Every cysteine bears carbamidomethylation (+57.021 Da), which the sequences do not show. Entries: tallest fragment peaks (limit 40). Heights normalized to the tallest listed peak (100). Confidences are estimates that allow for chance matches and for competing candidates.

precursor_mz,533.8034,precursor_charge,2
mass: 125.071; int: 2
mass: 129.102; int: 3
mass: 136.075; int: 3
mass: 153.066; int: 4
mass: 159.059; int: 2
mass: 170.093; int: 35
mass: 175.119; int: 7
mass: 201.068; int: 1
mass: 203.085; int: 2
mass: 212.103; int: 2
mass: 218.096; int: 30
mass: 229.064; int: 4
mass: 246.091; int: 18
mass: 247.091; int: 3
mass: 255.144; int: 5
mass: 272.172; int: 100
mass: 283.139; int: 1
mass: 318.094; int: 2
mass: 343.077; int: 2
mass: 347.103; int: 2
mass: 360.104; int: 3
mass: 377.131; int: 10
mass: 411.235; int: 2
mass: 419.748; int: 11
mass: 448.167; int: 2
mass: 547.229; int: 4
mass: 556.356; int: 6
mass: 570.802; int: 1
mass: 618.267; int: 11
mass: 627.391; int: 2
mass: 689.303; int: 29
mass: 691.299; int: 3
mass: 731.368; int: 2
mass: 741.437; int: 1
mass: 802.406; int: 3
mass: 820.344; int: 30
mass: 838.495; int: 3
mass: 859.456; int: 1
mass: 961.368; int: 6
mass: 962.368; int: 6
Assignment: LDPNAPGVKR
Probability: 90%
Elemental formula: C46H79N15O14
Theoretical neutral mass: 1065.5931 Da
Matched intensity: 9%
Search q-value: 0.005
Protein match: Chemokine subfamily B Cys-X-Cys (Ppbp, Q9EQI5)
Measured neutral mass: 1065.592 Da
Termini: one end was not made by the enzyme
Peak identities:
419.748 y8++
175.119 y1
556.356 y5
838.495 y8
627.391 y6
411.235 y8-NH3++
741.437 y7

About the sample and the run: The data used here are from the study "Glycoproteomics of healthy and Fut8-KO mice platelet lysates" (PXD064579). The sample material stems from Mus musculus. Experimental condition: material: platelet lysate; extract: HILIC glycopeptide enrichment of tryptic peptides. Enzymatic digestion was performed using trypsin. MS2 spectra: HCD, acquired on Orbitrap Exploris 480.